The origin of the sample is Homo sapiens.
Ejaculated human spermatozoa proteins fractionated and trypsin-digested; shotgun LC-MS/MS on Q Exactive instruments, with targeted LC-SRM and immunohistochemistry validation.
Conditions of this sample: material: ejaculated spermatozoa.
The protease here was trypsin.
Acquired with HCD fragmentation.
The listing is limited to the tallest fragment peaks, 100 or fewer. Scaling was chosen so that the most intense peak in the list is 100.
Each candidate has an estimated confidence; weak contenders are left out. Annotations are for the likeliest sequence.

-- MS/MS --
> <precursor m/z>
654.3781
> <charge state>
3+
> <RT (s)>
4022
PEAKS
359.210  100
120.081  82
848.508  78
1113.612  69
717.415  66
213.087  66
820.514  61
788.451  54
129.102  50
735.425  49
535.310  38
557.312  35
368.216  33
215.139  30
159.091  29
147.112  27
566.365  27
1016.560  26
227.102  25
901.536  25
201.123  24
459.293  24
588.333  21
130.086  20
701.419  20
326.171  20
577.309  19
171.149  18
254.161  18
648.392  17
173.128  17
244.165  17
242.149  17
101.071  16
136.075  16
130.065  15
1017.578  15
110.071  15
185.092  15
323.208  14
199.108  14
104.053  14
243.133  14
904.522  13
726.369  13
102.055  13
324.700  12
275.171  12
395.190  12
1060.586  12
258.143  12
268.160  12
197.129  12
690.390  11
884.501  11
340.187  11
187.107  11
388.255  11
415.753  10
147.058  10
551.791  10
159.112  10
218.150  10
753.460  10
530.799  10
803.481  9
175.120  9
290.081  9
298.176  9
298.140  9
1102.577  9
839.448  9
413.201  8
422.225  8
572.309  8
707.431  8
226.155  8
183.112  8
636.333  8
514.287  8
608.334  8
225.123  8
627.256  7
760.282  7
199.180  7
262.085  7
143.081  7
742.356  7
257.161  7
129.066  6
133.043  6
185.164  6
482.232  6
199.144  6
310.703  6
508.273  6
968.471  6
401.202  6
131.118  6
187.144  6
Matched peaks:
b7-H2O++: 359.210
b8: 848.508
y10: 1113.612
b7-H2O: 717.415
internal-PD: 213.087
a8: 820.514
y7: 788.451
y1-H2O: 129.102
b7: 735.425
b5: 535.310
y10++: 557.312
b7++: 368.216
internal-LE-CO: 215.139
y1: 147.112
y9: 1016.560
y8: 901.536
internal-LS: 201.123
y4: 459.293
y5: 588.333
y1-NH3: 130.086
y6: 701.419
internal-LPD: 326.171
b6: 648.392
internal-LS-CO: 173.128
internal-LQ: 242.149
immonium Q: 101.071
immonium H: 110.071
internal-PD-CO: 185.092
internal-LE: 243.133
immonium E: 102.055
b6++: 324.700
y2: 275.171
b10: 1060.586
y2-NH3: 258.143
b5++: 268.160
y8-NH3: 884.501
y3: 388.255
b8-H2O++: 415.753
b10++: 530.799
internal-SLP: 298.176
internal-SLPD: 413.201
b4: 422.225
a7: 707.431
internal-LS-H2O: 183.112
internal-LE-H2O: 225.123
y2-H2O: 257.161
internal-AG: 129.066
internal-SLEA: 401.202
Best hit: RHAGLLSLPDISLEALQK (near certain, 99%)
Elemental formula: C87H149N25O26
Monoisotopic mass: 1960.1106 Da
Precursor mass error: +1.0 ppm
Matched intensity: 65%
Cleavages seen: 14 of 17
Source protein: Interferon-inducible GTPase 5 (IRGC, Q6NXR0)
Protein positions: 241-258
Observed mass: 1960.112 Da
Order taken from the database: R1-G4